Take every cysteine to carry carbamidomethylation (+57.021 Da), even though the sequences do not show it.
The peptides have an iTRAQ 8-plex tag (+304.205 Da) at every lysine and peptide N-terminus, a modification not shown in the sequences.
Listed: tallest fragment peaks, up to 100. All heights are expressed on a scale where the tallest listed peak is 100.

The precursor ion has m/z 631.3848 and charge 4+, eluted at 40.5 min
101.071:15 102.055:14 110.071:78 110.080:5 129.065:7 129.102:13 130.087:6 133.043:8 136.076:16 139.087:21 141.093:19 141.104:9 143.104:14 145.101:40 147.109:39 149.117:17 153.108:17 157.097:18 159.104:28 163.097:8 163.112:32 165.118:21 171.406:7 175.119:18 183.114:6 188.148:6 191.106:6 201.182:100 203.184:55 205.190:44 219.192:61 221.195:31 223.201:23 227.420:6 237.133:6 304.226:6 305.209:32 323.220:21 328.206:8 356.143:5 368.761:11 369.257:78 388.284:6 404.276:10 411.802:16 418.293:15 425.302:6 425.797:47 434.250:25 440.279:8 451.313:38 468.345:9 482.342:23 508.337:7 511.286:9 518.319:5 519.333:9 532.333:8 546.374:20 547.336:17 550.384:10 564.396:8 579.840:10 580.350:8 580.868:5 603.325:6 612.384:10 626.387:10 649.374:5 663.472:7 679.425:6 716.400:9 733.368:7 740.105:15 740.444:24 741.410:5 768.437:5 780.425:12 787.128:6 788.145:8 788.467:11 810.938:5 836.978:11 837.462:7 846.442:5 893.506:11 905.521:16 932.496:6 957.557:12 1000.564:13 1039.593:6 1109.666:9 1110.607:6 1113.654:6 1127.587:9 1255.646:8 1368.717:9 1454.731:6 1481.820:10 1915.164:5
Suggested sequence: KLLQCLPRPEEVK (99%)
Modifications: only the fixed ones
Calculated monoisotopic mass: 2521.5182 Da
Bonds covered: 10 of 12
Precursor neutral mass: 2521.510 Da
Matched peaks: 101.071 immonium Q; 102.055 immonium E; 133.043 immonium C(cam); 305.209 cleaved tag; 369.257 b1 2+; 425.797 b2 2+; 451.313 y1; 482.342 b3 2+; 546.374 b4 2+; 550.384 y2; 579.840 y7 2+; 626.387 b5 2+; 679.425 y3; 716.400 y9 2+; 780.425 y10 2+; 836.978 y11 2+; 893.506 y12 2+; 905.521 y5

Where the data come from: The sample was prepared from Capra hircus. Sample conditions: strain: Anhui white goat; material: ovary; itraq mix: prepubertal and pubertal ovaries. The digesting enzyme was trypsin. Tandem mass spectra were obtained on Q Exactive HF.